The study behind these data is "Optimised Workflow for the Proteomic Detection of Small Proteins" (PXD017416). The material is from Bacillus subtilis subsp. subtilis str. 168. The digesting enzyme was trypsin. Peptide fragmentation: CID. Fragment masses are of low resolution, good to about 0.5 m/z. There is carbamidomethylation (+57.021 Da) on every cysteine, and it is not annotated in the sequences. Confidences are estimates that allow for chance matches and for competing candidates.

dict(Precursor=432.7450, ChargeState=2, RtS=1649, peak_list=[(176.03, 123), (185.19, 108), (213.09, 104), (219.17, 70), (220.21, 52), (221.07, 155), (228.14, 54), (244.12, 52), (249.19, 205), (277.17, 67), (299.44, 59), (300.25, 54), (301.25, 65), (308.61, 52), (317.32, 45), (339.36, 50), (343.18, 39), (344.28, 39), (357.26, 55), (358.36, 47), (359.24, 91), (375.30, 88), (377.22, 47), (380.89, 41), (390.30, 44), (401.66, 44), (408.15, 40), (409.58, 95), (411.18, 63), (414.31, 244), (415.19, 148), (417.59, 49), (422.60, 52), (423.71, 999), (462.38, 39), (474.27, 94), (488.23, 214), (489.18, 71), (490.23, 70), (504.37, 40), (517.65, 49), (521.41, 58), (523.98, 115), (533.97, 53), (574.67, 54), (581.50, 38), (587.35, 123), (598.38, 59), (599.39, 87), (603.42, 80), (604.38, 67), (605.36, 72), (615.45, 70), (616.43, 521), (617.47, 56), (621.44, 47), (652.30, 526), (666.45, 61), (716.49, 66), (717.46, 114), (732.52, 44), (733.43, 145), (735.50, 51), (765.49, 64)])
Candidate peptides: {"FTQIDKL": "99%"}
Modifications: none; Formula: C40H65N9O12; Calculated mass: 863.4753 Da; Matched intensity: 47%; Backbone bonds with an ion: 6 of 6; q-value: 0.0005; Source protein: Transcription termination/antitermination protein NusG (nusG, Q06795); Position in protein: 171-177; Protein's organism: Bacillus subtilis
Explained peaks:
375.30 → y3
488.23 → y4
616.43 → y5
717.46 → y6
249.19 → b2
377.22 → b3
605.36 → b5
733.43 → b6
357.26 → y3-H2O
598.38 → y5-H2O
599.39 → y5-NH3
359.24 → b3-H2O
587.35 → b5-H2O
716.49 → b6-NH3
221.07 → a2
423.71 → p-H2O^2
489.18 → y4+i
617.47 → y5+i